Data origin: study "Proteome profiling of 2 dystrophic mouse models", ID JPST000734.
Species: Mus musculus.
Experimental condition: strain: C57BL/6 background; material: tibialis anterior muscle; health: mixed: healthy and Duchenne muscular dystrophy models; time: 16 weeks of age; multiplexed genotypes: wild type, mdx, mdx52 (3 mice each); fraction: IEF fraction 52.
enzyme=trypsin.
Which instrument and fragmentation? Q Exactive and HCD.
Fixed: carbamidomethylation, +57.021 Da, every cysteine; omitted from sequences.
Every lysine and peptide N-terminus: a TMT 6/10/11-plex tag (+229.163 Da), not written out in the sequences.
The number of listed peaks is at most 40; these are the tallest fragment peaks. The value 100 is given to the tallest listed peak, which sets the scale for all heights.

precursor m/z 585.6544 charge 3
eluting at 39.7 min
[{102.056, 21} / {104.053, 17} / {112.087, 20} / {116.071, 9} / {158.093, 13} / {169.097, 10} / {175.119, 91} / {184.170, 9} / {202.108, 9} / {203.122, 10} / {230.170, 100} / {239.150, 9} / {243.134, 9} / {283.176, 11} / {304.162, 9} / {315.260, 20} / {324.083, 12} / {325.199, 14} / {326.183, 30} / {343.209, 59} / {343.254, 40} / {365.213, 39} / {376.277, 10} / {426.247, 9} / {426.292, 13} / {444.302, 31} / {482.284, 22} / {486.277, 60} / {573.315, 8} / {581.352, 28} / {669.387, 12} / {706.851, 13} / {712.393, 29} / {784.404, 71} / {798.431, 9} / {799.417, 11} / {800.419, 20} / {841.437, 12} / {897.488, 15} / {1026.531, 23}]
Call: LTQD[Dehydrated]DLEMVRPAR 0.75; else LTQDD[Dehydrated]LEMVRPAR 0.10
Measured neutral mass: 1753.941 Da
Peaks accounted for (top candidate): y1 (175.12) | y3 (343.21) | y6²⁺ (365.21) | y8²⁺ (486.28) | y12²⁺ (706.85) | b1 (343.25) | b2 (444.30) | b5 (784.40) | b6 (897.49) | b7 (1026.53) | y1-NH3 (158.09) | y3-H2O (325.20) | y3-NH3 (326.18) | y4-NH3 (482.28) | y5-NH3 (581.35) | y6-NH3 (712.39) | y7-NH3 (841.44) | b2-H2O (426.29) | a1 (315.26) | internal-PA (169.10) | internal-LE (243.13) | immonium E (102.06) | immonium M (104.05) | immonium R-NH3 (112.09) | tag ion (230.17)